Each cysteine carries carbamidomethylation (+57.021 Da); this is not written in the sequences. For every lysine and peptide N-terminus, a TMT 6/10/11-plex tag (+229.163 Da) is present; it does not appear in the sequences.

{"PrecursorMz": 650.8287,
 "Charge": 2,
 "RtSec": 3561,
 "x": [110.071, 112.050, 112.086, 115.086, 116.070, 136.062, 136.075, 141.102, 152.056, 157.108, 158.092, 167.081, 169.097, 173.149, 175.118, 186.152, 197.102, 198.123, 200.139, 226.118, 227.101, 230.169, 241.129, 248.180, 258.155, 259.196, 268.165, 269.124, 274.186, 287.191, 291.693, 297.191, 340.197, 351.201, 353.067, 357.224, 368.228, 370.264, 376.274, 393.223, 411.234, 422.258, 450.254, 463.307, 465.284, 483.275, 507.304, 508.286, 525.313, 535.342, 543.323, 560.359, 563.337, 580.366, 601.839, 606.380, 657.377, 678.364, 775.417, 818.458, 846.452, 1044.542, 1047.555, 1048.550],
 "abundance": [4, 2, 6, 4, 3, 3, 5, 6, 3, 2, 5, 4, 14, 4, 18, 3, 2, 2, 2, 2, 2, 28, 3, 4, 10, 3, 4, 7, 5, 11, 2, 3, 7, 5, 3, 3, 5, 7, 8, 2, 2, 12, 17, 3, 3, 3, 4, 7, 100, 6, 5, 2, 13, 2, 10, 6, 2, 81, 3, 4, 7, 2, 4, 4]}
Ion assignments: 175.118 -> y1; 287.191 -> b1; 450.254 -> b2; 563.337 -> b3; 678.364 -> b4; 775.417 -> b5; 846.452 -> b6; 157.108 -> y1-H2O; 158.092 -> y1-NH3; 258.155 -> y2-H3PO4; 357.224 -> y3-H3PO4; 525.313 -> y5-H3PO4; 259.196 -> a1; 422.258 -> a2; 535.342 -> a3; 818.458 -> a6; 601.839 -> prec-H3PO4²⁺; 141.102 -> int PA-CO; 169.097 -> int PA; 268.165 -> int PAV; 112.086 -> Imm-R-NH3; 136.075 -> Imm-Y; 230.169 -> tag ion
Best match: GYLDPAVT[+79.9663]R
ID confidence: high
Modified residues: phosphorylation on T8
Theoretical neutral mass: 1299.6427 Da
Explained intensity: 71%
Cleavages seen: 7 of 8
Measured neutral mass: 1299.643 Da
Residues the ladder does not order: V7-T8

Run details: Species sampled: Homo sapiens. The proteins underwent trypsin digestion. The measurements were made on Q Exactive.